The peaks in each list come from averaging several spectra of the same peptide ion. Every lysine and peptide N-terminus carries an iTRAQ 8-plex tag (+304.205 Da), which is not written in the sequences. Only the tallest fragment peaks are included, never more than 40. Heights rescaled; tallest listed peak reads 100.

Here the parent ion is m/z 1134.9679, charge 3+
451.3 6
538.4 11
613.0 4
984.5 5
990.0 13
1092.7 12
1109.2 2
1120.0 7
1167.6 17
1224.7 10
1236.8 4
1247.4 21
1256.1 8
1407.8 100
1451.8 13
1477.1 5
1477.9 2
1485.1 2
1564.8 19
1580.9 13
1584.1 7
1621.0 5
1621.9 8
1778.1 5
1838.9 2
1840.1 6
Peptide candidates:
#1 QNNVMFEGILLKPSMVTPGAESK (0.90)
Modifications: only the fixed ones
Calculated monoisotopic mass: 3401.8819 Da
Matched intensity: 66%
Protein: Fructose-bisphosphate aldolase 2, chloroplastic (FBA2, Q944G9)
Residues: 256-278
Stretches of unproven order: Q1-E7, P13-M15, V16-T17, P18-E21
Interpreted peaks: 451.3 is y1, 538.4 is y2, 990.0 is b12-H2O++ or b12-NH3++, 1092.7 is y8, 1167.6 is b7, 1224.7 is b8, 1247.4 is b17-H2O++, 1256.1 is b17++, 1407.8 is y11, 1840.1 is y12

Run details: The sample is from Arabidopsis thaliana. Fragmentation method: CID. MS2 resolution: low (0.5 m/z tolerance).